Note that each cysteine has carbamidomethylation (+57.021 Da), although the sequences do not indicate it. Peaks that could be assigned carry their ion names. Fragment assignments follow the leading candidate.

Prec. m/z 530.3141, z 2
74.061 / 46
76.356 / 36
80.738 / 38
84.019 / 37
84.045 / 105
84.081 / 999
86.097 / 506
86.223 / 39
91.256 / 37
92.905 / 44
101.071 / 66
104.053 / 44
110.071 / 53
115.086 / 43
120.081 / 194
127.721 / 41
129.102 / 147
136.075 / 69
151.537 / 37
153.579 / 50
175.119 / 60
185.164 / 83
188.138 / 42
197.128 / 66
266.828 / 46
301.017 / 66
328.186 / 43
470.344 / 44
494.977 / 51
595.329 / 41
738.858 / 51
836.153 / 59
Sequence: unassigned

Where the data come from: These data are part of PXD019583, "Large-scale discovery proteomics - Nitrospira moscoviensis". The sample derives from Nitrospira moscoviensis. Proteolytic enzyme: trypsin. MS instrument: Q Exactive.